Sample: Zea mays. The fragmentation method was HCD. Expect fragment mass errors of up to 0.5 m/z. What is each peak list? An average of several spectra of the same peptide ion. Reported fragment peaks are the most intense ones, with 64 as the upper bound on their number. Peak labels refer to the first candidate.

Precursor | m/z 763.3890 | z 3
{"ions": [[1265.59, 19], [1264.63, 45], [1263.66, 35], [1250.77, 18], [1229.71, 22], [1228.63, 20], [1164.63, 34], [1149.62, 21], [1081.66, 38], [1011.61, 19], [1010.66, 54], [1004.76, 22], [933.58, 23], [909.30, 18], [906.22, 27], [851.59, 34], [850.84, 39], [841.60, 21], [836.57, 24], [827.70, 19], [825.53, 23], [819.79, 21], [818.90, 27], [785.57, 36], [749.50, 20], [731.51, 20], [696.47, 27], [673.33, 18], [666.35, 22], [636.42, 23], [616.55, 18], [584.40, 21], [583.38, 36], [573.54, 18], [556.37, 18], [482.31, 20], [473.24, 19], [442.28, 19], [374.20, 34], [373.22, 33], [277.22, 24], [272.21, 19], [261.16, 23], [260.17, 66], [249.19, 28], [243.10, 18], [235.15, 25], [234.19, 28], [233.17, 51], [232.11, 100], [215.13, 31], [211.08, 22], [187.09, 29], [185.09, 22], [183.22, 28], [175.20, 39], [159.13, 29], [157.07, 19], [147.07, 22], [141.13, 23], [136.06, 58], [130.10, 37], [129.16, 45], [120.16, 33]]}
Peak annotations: 175.20 y1 | 482.31 y4 | 583.38 y5 | 696.47 y6 | 825.53 y7 | 1010.66 y9 | 1081.66 y10 | 1228.63 y11 | 850.84 y15^2+ | 260.17 b2 | 373.22 b3 | 157.07 y1-18 | 906.22 y16-18^2+ | 442.28 b4-18 | 232.11 a2 | 933.58 a8 | 136.06 imm. Y | 1011.61 y9 M+1
Putative IDs:
  C[+57.0215]VLSQPLYVM[+15.9949]AGQEITGHLR, probability 99%
PTMs: carbamidomethylation on C1 and oxidation on M10 | Chemical formula: C99H162N28O30S2 | Calculated mass: 2287.1453 Da | Bonds covered: 11 of 19 | Residues the ladder does not order: C1-V2, S4-Q5, P6-V9, G12-Q13, G17-L19